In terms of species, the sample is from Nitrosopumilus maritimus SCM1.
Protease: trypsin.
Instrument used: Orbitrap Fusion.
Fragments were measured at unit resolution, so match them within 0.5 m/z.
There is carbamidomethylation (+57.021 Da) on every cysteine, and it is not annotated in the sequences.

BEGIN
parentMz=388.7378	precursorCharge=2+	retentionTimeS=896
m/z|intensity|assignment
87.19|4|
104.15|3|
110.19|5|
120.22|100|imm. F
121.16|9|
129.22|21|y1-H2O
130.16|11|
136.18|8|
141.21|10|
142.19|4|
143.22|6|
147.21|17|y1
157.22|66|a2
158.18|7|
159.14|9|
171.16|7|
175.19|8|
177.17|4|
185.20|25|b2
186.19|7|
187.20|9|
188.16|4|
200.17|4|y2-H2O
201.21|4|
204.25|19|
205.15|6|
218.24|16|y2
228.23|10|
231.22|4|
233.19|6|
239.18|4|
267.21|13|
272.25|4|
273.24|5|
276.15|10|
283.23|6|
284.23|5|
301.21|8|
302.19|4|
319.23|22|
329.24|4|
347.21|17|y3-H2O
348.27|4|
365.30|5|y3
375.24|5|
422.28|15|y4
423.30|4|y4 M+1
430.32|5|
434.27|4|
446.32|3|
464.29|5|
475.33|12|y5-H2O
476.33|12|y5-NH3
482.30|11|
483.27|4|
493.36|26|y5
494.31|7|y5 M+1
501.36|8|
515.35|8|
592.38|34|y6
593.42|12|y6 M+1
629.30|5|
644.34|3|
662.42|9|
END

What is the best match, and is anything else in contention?
AIVAGFAK
Confidence in the match: high, 99%

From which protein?
Shikimate dehydrogenase (NADP(+)) (aroE, A9A233), residues 133 to 140.

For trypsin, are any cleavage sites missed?
No missed cleavages.